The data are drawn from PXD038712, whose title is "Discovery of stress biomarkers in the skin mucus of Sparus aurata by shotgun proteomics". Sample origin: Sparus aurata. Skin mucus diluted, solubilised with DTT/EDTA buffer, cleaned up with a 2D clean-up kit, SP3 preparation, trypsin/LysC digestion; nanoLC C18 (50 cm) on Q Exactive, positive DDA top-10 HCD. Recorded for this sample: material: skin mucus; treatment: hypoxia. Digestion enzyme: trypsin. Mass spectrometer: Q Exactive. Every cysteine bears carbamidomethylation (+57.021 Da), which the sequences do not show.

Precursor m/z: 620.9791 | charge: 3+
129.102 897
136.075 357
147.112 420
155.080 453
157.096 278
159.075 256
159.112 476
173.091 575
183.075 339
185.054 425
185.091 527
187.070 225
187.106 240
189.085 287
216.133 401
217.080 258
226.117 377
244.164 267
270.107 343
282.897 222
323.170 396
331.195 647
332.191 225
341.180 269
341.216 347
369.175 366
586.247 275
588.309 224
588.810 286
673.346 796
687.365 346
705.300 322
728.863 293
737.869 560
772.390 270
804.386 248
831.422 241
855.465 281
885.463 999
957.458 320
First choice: EASVESSASKPTPTGTPSK (confidence 0.90)
Modified residues: none
Share of listed intensity explained: 61%
Protein match: Inhibitor of Bruton tyrosine kinase (IBTK, A0A671WHP0)
Order taken from the database: E1-V4, S6-K10, P11-T12, P13-T16, P17-S18
Assignments:
y1	147.112
y3	331.195
y7	687.365
y9	885.463
y14 2+	673.346
y15 2+	737.869
y1-H2O	129.102
y2-H2O	216.133
y3-H2O 2+	157.096
y15-H2O 2+	728.863
b2-H2O	183.075
b3-H2O	270.107
b4-H2O	369.175
a2	173.091
int(AS)	159.075
int(SV-CO)	159.112
int(PS)	185.091
int(SV)	187.106
int(ES-CO)	189.085
int(ES)	217.080